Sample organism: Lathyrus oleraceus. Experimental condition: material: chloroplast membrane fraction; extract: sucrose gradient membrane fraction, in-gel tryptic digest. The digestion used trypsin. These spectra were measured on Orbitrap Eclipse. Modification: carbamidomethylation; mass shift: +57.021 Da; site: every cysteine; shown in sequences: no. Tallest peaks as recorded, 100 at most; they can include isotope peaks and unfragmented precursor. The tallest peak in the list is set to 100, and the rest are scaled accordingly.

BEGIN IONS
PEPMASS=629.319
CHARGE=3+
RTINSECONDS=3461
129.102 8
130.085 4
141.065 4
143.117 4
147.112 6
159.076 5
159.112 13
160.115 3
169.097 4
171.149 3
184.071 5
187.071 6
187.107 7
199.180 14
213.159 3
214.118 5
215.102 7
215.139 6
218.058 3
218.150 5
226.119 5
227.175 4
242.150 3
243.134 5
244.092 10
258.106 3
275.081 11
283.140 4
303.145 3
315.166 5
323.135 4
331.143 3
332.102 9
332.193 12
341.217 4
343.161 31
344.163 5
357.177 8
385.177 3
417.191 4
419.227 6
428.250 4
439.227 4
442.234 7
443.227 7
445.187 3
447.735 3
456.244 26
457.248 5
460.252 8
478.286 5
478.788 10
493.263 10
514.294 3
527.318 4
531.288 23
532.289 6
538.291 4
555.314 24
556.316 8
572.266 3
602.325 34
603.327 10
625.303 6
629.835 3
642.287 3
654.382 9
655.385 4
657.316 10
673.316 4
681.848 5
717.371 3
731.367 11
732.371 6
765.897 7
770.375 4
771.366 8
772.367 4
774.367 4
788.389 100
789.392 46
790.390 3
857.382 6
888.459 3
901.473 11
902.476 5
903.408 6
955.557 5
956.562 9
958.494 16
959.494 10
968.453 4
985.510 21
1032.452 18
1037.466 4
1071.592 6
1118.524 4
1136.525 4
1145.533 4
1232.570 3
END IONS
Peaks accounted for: 129.10 (y1-H2O), 130.09 (y1-NH3), 147.11 (y1), 159.08 (int(GE-CO)), 187.07 (int(GE)), 187.11 (a2), 213.16 (int(IV)), 214.12 (int(VN)), 215.10 (b2), 218.06 (int(CG)), 218.15 (y2), 242.15 (int(QI)), 244.09 (int(DQ)), 258.11 (int(GEA)), 275.08 (int(NC)), 315.17 (a3), 331.14 (int(CGI)), 332.10 (int(NCG)), 332.19 (y3), 341.22 (int(QIV)), 343.16 (b3), 344.16 (b3 isotope), 357.18 (int(DQI)), 428.25 (a4), 442.23 (y9-H2O 2+), 443.23 (y4-NH3), 445.19 (int(NCGI)), 456.24 (b4), 457.25 (b4 isotope), 460.25 (y4), 527.32 (a5), 531.29 (y5), 532.29 (y5 isotope), 538.29 (b5-NH3), 555.31 (b5), 556.32 (b5 isotope), 602.33 (y6), 603.33 (y6 isotope), 654.38 (b6), 655.39 (b6 isotope), 657.32 (y13-H2O 2+), 731.37 (y7), 732.37 (y7 isotope), 770.38 (y8-H2O), 771.37 (y8-NH3), 772.37 (y8-NH3 isotope), 788.39 (y8), 789.39 (y8 isotope), 790.39 (y8 2nd isotope), 901.47 (y9), 902.48 (y9 isotope), 958.49 (y10), 959.49 (y10 isotope), 968.45 (b9-NH3), 1118.52 (y11), 1232.57 (y12)
Match: VDQIVVNCGIGEAAQNAK
Reliability: 0.99
Runners-up: nothing close
PTMs: only the fixed ones
Monoisotopic mass: 1884.9364 Da
Bond coverage: 16 of 17
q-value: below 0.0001
From protein: Large ribosomal subunit protein uL5c (KIW84_033537, A0A9D4XXV9)
Location: 94-111
Taxon: Pisum sativum
Observed mass: 1884.935 Da
Probably mixed in: LLEETTFYDK/2 at m/z 629.81, with 227.18 (b2), 673.32 (y5), 774.37 (y6), 903.41 (y7), 1032.45 (y8), 1145.53 (y9)